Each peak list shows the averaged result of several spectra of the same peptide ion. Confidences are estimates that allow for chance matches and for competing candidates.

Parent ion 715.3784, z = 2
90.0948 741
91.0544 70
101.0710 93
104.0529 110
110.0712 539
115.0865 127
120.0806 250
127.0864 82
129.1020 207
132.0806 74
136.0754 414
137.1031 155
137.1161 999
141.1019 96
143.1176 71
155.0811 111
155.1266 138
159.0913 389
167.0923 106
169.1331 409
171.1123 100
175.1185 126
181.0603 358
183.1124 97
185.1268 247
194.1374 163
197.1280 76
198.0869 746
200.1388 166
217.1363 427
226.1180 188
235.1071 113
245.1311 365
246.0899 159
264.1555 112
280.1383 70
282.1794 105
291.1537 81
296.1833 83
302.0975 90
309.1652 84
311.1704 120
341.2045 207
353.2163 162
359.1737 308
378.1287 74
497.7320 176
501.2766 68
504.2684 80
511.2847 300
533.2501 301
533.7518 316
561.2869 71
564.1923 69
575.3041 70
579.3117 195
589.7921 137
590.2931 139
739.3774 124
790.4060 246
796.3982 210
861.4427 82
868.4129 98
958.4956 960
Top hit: LMNLPAPNPEAPR[Label:13C(6)15N(4)] - firm
Formula: C56[13C]6H102N14[15N]4O18S; Monoisotopic mass: 1428.7423 Da; Explained intensity: 24%; Bond coverage: 9 of 12; Species: Escherichia coli
Fragment assignments: [(958.4956, "y9"), (217.1363, "a2"), (245.1311, "b2"), (359.1737, "b3"), (185.1268, "y1"), (790.4060, "y7"), (579.3117, "y5"), (353.2163, "y3"), (104.0529, "M immonium"), (282.1794, "y2"), (861.4427, "y8")]

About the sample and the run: Taxon: Escherichia coli. Peptide fragmentation: HCD.